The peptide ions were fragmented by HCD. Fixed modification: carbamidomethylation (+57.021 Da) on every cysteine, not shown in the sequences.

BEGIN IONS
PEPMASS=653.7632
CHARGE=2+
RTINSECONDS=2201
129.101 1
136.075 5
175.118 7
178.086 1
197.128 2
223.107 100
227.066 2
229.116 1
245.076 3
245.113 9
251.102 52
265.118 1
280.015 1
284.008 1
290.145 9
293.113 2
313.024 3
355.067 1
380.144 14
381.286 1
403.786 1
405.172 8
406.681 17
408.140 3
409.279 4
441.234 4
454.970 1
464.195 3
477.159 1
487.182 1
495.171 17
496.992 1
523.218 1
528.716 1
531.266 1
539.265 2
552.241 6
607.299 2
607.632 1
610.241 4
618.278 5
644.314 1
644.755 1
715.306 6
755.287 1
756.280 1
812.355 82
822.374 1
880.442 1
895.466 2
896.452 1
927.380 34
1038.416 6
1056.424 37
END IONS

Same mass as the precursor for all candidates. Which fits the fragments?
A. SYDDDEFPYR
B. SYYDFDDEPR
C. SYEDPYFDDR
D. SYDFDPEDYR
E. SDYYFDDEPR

C; SYEDPYFDDR.

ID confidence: 0.99
Ion assignments: 223.107: a2+ | 812.355: y6+ | 251.102: b2+ | 1056.424: y8+ | 927.380: y7+ | 406.681: y6++ | 495.171: b4+ | 380.144: b3+ | 290.145: y2+ | 405.172: y3+ | 175.118: y1+ | 552.241: y4+ | 1038.416: y8-H2O+ | 715.306: y5+ | 136.075: Y immonium | 610.241: y9++ | 245.076: ED internal | 464.195: y7++ | 408.140: YED internal | 293.113: YE internal | 227.066: ED-H2O internal | 755.287: b6+ | 528.716: y8++ | 265.118: YE-CO internal | 477.159: b4-H2O+ | 644.755: p-H2O++ | 523.218: DPYF internal